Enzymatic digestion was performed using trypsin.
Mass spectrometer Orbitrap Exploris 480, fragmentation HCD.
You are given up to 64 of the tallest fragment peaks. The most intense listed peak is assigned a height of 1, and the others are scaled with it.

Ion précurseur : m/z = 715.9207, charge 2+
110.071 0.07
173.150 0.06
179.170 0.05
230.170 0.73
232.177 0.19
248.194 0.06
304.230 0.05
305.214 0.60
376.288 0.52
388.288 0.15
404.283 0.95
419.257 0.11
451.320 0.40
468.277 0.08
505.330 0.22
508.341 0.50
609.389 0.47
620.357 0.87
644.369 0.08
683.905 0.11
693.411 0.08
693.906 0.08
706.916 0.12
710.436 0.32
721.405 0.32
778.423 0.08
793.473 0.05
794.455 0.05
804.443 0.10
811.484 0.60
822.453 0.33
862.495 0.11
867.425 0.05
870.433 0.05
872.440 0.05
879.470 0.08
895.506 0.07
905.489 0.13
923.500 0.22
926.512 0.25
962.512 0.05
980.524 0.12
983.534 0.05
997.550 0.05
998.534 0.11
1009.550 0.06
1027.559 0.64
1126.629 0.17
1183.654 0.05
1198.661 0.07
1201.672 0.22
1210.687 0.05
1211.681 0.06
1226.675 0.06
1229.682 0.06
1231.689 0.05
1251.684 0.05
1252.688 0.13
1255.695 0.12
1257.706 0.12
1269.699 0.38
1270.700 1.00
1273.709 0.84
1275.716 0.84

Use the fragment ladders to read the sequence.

Neutral precursor mass: 1429.827 Da, from m/z 715.9207 at charge 2+.

y fragments, read from the C-terminus, starting with one water and one proton (19.018):
y1 451.320: +432.302 = K(+304.21)
y2 508.341: +57.021 = G
y3 609.389: +101.048 = T
y4 710.436: +101.047 = T
y5 811.484: +101.048 = T
y6 926.512: +115.028 = D
y7 1027.559: +101.047 = T
Delta mass, final y ion to intact peptide (MH+): 403.28 = V with the terminal +304.21

Reading the b ions from the N-terminus, with a proton (1.007) as the start:
b1 404.283: +403.276 = V with the terminal +304.21
b2 505.330: +101.047 = T
b3 620.357: +115.027 = D
b4 721.405: +101.048 = T
b5 822.453: +101.048 = T
b6 923.500: +101.047 = T
b7 980.524: +57.024 = G
MH+ minus water minus the last b ion: 432.30 = K(+304.21)

The spectrum matches [+304.2071]-VTDTTTGK[+304.2071], whose calculated mass is 1429.827 Da.

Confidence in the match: 99%
Annotation:
404.283	b1
620.357	b3
1027.559	y7
305.214	tag ion
811.484	y5
376.288	a1
508.341	y2
609.389	y3
451.320	y1
822.453	b5
710.436	y4
721.405	b4
926.512	y6
923.500	b6
505.330	b2
905.489	b6-H2O
980.524	b7
706.916	precursor-H2O(2+)
804.443	b5-H2O
693.411	y4-NH3
895.506	a6
1009.550	y7-H2O
794.455	y5-NH3
962.512	b7-H2O
793.473	y5-H2O